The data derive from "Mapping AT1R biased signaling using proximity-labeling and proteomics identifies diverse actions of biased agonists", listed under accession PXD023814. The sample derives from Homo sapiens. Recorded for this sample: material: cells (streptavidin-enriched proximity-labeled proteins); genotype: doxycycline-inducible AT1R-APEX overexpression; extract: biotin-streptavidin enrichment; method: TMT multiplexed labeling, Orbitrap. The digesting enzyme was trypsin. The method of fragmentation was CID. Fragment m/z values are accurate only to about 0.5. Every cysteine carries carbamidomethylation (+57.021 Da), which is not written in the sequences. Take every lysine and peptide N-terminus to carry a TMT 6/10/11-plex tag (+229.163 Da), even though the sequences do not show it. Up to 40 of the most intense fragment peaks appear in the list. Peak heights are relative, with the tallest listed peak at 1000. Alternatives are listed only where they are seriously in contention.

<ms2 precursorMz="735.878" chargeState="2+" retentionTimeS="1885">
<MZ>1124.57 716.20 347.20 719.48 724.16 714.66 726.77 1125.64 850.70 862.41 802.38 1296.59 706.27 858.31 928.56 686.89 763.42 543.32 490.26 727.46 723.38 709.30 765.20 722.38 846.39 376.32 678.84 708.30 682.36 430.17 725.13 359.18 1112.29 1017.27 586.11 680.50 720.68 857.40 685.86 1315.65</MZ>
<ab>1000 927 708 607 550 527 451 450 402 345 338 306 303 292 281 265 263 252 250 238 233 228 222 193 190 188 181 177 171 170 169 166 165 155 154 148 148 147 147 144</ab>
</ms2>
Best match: EALYGVFDGDR [99%]
Mods: only the fixed ones
Molecular formula: C63[13C]4H100N15[15N]O21
Matched intensity: 42%
Cleavages seen: 8 of 10
Protein match: PH domain leucine-rich repeat-containing protein phosphatase 1 (PHLPP1, O60346)
Residues: 1203-1213
Stretches of unproven order: F7-D8, G9-D10
Fragment ions: [(347.20, "y3"), (708.30, "y6"), (765.20, "y7"), (928.56, "y8"), (359.18, "b1"), (430.17, "b2"), (543.32, "b3"), (706.27, "b4"), (763.42, "b5"), (862.41, "b6"), (1124.57, "b8"), (1296.59, "b10"), (726.77, "prec-H2O 2+"), (1125.64, "b8 isotope")]